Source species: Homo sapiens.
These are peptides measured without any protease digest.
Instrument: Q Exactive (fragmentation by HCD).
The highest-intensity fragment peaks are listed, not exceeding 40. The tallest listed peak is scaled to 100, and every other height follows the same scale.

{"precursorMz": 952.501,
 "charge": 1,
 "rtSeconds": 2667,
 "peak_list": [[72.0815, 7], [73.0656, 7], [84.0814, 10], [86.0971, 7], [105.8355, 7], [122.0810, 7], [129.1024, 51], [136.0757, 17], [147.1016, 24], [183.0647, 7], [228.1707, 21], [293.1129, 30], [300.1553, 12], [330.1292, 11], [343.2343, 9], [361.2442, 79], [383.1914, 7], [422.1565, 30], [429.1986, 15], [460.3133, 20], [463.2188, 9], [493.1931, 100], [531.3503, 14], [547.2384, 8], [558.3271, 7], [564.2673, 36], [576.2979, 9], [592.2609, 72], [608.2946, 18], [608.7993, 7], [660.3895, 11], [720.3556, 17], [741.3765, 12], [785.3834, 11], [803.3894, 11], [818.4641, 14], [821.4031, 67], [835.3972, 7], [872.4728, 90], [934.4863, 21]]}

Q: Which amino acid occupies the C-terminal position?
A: L/I (leucine or isoleucine).

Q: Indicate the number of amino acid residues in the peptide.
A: Length: 8 residues.

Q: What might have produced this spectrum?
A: YEEAVKTL
Estimated probability: 99%
Not ruled out: none found

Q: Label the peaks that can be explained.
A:
72.0815	immonium V
84.0814	immonium K-17
86.0971	immonium L/I
136.0757	immonium Y
228.1707	int VK
293.1129	b2
300.1553	int EAV
330.1292	int EEA
343.2343	y3-18
361.2442	y3
422.1565	b3
429.1986	int EEAV
460.3133	y4
493.1931	b4
531.3503	y5
564.2673	a5
592.2609	b5
660.3895	y6
720.3556	b6
803.3894	b7-18
821.4031	b7
934.4863	precursor-18

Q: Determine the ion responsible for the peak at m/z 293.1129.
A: That peak, m/z 293.1129, is b2: the first 2 residues (YE), charge 1+.

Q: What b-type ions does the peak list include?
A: b2, b3, b4, b5, b6 and b7.